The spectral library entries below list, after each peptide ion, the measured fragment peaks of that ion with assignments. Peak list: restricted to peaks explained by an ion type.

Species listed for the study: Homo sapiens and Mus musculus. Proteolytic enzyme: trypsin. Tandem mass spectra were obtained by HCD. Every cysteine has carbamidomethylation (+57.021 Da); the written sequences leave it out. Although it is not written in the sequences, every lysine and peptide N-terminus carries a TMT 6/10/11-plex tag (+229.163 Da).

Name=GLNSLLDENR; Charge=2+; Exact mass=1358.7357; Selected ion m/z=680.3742
# m/z Intensity ion
158.091 0.05 y1-NH3
175.118 0.29 y1
230.169 1.00 cleaved tag
259.196 0.03 a1
272.134 0.12 y2-NH3
287.190 0.16 b1
289.161 0.38 y2
372.280 0.10 a2
400.273 0.11 b2
401.177 0.03 y3-NH3
418.203 0.55 y3
514.318 0.10 b3
533.231 0.07 y4
573.353 0.04 a4
583.341 0.05 b4-H2O
601.349 0.26 b4
646.315 0.05 y5
671.361 0.06 precursor-H2O++
671.863 0.24 precursor-NH3++
686.435 0.12 a5
714.432 0.24 b5
827.514 0.13 b6
846.422 0.06 y7
942.541 0.41 b7
960.471 0.08 y8
1071.584 0.10 b8
Chance of being right: 0.99

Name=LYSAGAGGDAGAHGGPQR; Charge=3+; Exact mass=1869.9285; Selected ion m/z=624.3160
# m/z Intensity ion
110.071 0.40 H immonium
136.076 0.05 Y immonium
158.092 0.09 y1-NH3
175.118 0.31 y1
186.088 0.05 internal GAG
195.086 0.06 internal HG
226.118 0.08 internal PQ
230.077 0.13 internal GGD
230.170 1.00 cleaved tag
301.113 0.05 internal AGGD
315.259 0.11 a1
326.169 0.36 y6++
343.254 0.26 b1
390.196 0.06 y8++
425.718 0.15 y9++
457.250 0.15 y4
497.249 0.06 y5-NH3
506.315 0.16 b2
514.272 0.90 y5
575.340 0.15 b3-H2O
593.346 0.88 b3
651.333 0.25 y6
664.385 0.16 b4
721.407 0.54 b5
779.388 0.24 y8
792.445 0.14 b6
849.463 0.07 b7
850.432 0.15 y9
1021.513 0.22 b9
Chance of being right: 0.99

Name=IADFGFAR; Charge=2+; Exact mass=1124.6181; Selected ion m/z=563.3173
# m/z Intensity ion
112.086 0.04 R-NH3 immonium
120.080 0.34 F immonium
157.107 0.02 y1-H2O
158.091 0.13 y1-NH3
175.118 0.52 y1
229.129 0.15 y2-NH3
230.169 1.00 cleaved tag
315.258 0.24 a1
343.253 0.22 b1
352.166 0.04 internal FGF
376.197 0.05 y3-NH3
414.291 0.08 b2
450.247 0.08 y4
529.316 0.65 b3
580.290 0.05 y5-NH3
597.312 0.81 y5
648.385 0.03 a4
676.381 0.11 b4
712.339 0.06 y6
733.405 0.45 b5
783.377 0.20 y7
852.477 0.13 a6
880.469 0.17 b6
Chance of being right: 0.99